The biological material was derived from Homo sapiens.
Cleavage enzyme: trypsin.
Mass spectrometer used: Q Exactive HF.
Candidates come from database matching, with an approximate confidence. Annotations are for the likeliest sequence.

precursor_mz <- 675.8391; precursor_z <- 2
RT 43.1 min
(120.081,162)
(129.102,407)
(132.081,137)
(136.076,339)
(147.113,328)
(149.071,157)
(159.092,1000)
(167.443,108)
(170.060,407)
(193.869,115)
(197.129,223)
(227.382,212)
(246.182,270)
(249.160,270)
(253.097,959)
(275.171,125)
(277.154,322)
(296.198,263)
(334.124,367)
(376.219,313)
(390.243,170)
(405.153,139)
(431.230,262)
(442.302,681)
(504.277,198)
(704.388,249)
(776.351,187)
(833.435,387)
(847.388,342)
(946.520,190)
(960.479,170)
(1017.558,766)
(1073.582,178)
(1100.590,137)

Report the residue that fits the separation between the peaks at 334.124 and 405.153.
The residue mass of alanine (A) is 71.037, which matches the gap of 71.029.

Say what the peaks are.
147.113: y1, 275.171: y2, 376.219: y3, 504.277: y4, 704.388: y6, 833.435: y7, 946.520: y8, 1017.558: y9, 334.124: b2, 405.153: b3, 129.102: y1-H2O, 1100.590: y10-CH4SO, 159.092: W immonium

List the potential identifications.
WM(ox)ALESLQTQK (99%)

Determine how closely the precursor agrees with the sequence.
-1.0 ppm, based on a calculated m/z of 675.8397.

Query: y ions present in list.
y1, y2, y3, y4, y6, y7, y8 and y9.

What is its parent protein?
Hepatocyte growth factor receptor (MET, P08581), residues 1249 to 1259.